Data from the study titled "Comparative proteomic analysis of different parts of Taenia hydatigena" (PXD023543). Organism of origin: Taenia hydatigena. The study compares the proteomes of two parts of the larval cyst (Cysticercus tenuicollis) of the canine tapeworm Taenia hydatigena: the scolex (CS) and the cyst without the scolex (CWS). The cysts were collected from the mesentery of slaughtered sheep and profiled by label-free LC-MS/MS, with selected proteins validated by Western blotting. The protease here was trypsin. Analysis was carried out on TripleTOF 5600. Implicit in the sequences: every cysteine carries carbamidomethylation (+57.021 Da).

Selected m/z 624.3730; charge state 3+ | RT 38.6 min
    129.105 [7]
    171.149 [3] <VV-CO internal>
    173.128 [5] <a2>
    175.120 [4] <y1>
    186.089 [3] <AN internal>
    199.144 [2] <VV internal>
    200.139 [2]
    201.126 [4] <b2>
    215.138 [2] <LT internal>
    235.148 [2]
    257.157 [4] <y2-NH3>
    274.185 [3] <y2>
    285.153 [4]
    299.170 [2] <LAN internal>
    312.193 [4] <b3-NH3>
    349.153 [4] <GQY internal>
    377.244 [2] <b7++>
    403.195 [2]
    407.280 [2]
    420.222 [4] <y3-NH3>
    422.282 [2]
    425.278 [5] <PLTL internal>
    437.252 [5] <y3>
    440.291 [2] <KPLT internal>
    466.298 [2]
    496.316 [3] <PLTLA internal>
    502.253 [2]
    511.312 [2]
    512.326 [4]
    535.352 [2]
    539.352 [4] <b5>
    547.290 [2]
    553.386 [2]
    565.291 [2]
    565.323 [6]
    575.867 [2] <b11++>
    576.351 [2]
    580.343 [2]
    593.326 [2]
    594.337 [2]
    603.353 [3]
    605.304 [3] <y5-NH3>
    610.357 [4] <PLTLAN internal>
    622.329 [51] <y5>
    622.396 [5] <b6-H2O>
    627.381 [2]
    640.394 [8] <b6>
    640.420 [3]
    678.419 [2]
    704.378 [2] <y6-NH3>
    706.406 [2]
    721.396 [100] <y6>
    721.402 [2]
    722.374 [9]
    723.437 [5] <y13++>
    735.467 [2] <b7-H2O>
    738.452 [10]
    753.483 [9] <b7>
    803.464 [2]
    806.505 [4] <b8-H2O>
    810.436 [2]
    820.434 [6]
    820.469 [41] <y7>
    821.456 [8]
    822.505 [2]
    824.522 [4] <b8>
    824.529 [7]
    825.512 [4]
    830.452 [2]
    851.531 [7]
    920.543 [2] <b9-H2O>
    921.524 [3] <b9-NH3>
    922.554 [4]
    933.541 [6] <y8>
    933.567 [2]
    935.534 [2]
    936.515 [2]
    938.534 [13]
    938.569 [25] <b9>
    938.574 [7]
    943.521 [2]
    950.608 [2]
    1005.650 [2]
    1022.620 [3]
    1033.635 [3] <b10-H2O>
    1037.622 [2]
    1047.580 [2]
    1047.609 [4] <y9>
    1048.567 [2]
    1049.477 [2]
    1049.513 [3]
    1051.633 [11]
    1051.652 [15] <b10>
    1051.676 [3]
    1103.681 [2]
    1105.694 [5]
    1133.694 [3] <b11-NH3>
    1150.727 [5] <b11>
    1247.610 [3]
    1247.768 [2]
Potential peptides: {"SIKPLTLANLVVGQYVR": "99%"}
Mods: none | Precursor mass error: -3.7 ppm | Intensity explained: 65% | Cleavages seen: 13 of 16 | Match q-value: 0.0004 | Protein: Glucose-6-phosphate 1-dehydrogenase (TcWFU_000914, A0ABR4QGG6) | Position in protein: 305-321